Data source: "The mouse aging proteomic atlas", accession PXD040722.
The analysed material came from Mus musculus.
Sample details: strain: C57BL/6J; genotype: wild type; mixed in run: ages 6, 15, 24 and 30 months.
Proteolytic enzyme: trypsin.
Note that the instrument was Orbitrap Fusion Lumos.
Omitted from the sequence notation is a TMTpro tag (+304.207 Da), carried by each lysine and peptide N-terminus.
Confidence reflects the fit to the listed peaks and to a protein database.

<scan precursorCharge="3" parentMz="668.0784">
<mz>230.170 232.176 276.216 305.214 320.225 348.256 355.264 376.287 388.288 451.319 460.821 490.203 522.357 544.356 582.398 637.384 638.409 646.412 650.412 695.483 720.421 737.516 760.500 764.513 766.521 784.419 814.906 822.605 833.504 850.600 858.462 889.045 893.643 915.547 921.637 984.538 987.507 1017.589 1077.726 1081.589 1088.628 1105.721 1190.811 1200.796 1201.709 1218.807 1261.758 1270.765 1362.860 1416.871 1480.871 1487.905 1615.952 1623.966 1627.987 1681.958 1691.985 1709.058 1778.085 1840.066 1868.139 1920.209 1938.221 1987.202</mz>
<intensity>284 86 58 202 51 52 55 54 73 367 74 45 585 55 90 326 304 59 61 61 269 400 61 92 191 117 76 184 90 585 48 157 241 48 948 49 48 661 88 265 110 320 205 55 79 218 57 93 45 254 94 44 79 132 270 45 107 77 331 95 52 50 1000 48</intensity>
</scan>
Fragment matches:
451.32: y1 +K
522.36: y2 +A
637.38: y3 +D
784.42: y4 +M[Oxidation]
984.54: y6 +SL
1081.59: y7 +P
737.52: b1 +K
850.60: b2 +L
921.64: b3 +A
1105.72: b5 +PS
1218.81: b6 +L
1480.87: b8 +M[Oxidation]D
720.42: y4-CH4SO
833.50: y5-CH4SO
1017.59: y7-CH4SO
1088.63: y8-CH4SO
1201.71: y9-CH4SO
544.36: b5-H2O++
1200.80: b6-H2O
1416.87: b8-CH4SO
1487.91: b9-CH4SO
822.61: a2
893.64: a3
1077.73: a5
1190.81: a6
305.21: cleaved tag
Call: KLAPSLM[Oxidation]DAK [99%]
Error: +1.0 ppm
Intensity explained: 60%
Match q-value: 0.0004
Protein: Glycine N-acyltransferase-like protein Keg1 (Keg1, Q9DCY0)
Taxon: Mus musculus